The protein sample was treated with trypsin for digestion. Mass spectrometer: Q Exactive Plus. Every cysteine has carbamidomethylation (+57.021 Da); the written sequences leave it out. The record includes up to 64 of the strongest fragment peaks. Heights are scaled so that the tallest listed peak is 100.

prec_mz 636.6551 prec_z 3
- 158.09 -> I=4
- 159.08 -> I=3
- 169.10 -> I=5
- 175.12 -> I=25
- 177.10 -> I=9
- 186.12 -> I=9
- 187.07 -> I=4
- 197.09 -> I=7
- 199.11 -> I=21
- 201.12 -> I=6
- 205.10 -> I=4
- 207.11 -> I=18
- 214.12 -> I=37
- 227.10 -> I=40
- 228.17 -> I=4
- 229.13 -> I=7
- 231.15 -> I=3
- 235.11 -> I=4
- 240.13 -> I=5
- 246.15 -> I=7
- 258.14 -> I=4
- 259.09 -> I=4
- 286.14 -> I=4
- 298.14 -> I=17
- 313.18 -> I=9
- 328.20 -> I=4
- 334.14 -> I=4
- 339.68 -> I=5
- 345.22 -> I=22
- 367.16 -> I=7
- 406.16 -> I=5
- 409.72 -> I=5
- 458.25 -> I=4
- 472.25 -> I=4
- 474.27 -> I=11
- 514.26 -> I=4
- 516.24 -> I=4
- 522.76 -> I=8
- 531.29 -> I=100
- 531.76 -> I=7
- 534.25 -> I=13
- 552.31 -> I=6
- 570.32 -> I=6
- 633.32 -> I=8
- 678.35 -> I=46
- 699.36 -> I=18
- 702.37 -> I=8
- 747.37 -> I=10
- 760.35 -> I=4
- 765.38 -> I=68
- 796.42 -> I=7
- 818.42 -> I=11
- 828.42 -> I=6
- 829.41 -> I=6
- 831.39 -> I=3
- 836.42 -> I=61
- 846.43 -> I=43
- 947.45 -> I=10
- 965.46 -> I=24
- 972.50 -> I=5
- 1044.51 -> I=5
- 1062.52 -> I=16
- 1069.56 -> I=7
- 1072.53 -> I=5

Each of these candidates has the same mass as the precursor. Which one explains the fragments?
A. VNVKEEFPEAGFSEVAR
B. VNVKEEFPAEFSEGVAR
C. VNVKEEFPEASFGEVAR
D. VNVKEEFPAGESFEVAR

Option C, VNVKEEFPEASFGEVAR. Matched b and y ions stand at 16 for A, 14 for B, 18 for C and 13 for D.

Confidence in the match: 99%
Fragment ions: y(1) at 175.12, y(2) at 246.15, y(3) at 345.22, y(4) at 474.27, y(5) at 531.29, y(6) at 678.35, y(6)²⁺ at 339.68, y(7) at 765.38, y(8) at 836.42, y(9) at 965.46, y(10) at 1062.52, y(10)²⁺ at 531.76, b(2) at 214.12, b(3) at 313.18, b(5) at 570.32, b(6) at 699.36, b(7) at 846.43, b(9) at 1072.53, y(1)-NH3 at 158.09, y(2)-NH3 at 229.13, y(3)-NH3 at 328.20, y(5)-NH3 at 514.26, y(7)-H2O at 747.37, y(9)-H2O at 947.45, y(10)-H2O at 1044.51, y(10)-H2O²⁺ at 522.76, b(2)-NH3 at 197.09, b(5)-H2O at 552.31, b(7)-H2O at 828.42, b(7)-NH3 at 829.41, a(2) at 186.12, int(AS) at 159.08, int(FG-CO) at 177.10, int(GE) at 187.07, int(PE-CO) at 199.11, int(FG) at 205.10, int(SF-CO) at 207.11, int(PE) at 227.10, int(VK) at 228.17, int(SF) at 235.11, int(KE-H2O) at 240.13, int(KE) at 258.14, int(EE) at 259.09, int(GEV) at 286.14, int(PEA) at 298.14, int(FGE) at 334.14, int(EEF) at 406.16, int(KEEF) at 534.25